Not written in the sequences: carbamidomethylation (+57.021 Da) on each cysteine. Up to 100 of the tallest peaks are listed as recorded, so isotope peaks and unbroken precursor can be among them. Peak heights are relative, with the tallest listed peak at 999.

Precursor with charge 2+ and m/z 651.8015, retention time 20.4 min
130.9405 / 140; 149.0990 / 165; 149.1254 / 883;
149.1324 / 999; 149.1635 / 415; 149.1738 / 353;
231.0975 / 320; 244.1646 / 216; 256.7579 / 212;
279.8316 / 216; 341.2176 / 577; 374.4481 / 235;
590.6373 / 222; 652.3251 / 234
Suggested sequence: TEEQM(ox)AQQPPK
Probability correct: 0.90
Mods: oxidation on M5
Chemical formula: C53H87N15O21S
Theoretical neutral mass: 1301.5922 Da
Precursor error: -2.9 ppm
Explained intensity: 21%
Bonds covered: 3 of 10
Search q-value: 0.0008
Source protein: GRAM domain-containing protein 4 (GRAMD4, Q6IC98)
Position in protein: 136-146
Neutral mass: 1301.588 Da
Fragment matches:
231.0975  b2
244.1646  y2
341.2176  y3

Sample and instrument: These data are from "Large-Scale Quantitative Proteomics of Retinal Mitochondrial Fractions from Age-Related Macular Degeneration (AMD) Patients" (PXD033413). The origin of the sample is Homo sapiens. Sample details: material: retinal pigment epithelium, organelle-enriched fraction; clinical group: no AMD (Minnesota Grading System stage 1). The proteins had been digested by trypsin. Mass spectrometer: Orbitrap Fusion Lumos.